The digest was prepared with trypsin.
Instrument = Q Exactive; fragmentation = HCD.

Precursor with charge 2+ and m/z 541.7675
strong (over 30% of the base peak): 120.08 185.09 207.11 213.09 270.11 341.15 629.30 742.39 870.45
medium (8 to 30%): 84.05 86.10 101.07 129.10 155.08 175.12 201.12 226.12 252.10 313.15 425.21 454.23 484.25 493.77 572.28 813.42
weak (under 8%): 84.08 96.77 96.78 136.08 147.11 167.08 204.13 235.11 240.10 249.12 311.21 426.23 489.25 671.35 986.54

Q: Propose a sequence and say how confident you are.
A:
#1 DPGALGFSYR (confidence 99%)

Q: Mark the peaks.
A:
y5+	629.30
y6+	742.39
b3+	270.11
internal FS-CO	207.11
b4+	341.15
y8+	870.45
a2+	185.09
b2+	213.09
imm F	120.08
imm L/I	86.10
b5+	454.23
y7+	813.42
y1+	175.12
a4+	313.15
internal PGA	226.12
y9++	484.25
y4+	572.28
internal PG	155.08
b3-H2O+	252.10
y3+	425.21
internal FS	235.11
a5+	426.23
imm Y	136.08

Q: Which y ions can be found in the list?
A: y1, y3, y4, y5, y6, y7, y8 and y9.

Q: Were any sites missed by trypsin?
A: No missed cleavages.

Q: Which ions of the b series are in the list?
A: b2, b3, b4 and b5.

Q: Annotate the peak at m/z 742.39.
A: At m/z 742.39 the ion is y6+, which denotes the last 6 residues (LGFSYR), charge 1+.